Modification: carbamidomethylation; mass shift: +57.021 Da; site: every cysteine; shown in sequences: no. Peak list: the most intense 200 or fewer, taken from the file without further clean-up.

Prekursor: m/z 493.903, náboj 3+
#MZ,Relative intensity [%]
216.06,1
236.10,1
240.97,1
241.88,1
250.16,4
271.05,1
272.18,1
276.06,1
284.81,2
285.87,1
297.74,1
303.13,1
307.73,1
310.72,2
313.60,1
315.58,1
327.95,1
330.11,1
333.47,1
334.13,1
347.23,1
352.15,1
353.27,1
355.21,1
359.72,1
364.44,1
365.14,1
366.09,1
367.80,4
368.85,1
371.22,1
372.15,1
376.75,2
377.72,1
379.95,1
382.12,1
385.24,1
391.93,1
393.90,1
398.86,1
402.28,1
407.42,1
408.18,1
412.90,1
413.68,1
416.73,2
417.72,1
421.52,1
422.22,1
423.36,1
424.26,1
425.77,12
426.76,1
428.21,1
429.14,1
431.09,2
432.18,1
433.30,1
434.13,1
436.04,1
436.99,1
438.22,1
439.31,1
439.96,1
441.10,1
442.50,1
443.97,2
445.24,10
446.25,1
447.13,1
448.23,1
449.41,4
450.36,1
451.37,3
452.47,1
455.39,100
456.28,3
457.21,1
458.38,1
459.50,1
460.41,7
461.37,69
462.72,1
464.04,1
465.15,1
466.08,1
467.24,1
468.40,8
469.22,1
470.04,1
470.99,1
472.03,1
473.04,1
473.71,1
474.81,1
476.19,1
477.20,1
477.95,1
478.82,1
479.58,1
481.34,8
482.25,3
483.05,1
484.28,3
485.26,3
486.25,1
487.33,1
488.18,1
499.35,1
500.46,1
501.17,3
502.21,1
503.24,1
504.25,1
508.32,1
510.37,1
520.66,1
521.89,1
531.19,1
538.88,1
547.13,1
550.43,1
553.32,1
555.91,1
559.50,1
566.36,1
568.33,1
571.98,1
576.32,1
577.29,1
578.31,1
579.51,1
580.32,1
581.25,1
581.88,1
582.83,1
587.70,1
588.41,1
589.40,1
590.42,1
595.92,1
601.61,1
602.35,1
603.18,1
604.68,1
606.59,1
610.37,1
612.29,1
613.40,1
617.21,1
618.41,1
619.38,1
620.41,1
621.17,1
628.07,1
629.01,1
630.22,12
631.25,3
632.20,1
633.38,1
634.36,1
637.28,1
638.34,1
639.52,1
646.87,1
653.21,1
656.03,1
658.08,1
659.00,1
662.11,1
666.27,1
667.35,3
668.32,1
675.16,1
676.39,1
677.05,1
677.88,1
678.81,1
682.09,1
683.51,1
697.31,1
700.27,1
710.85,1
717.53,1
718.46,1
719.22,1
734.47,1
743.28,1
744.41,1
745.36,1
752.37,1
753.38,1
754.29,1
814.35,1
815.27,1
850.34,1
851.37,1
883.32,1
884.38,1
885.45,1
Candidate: no peptide assigned
Measured neutral mass: 1478.687 Da

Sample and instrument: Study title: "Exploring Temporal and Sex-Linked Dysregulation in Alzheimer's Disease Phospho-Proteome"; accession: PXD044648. Organism: Mus musculus. Hippocampus lysed in 2% SDS with protease/phosphatase inhibitors, FASP digestion with LysC/trypsin, C18 desalting, TiO2 phosphopeptide enrichment; 300 ng injected, randomized; NanoAcquity UPLC with Orbitrap Elite LC-MS/MS. The sample: material: hippocampus; time: 9 months of age; extract: TiO2-enriched phosphopeptides. Proteolytic enzyme: trypsin. Instrument = LTQ Orbitrap Elite; fragmentation = CID. MS2 resolution: low (0.5 m/z tolerance).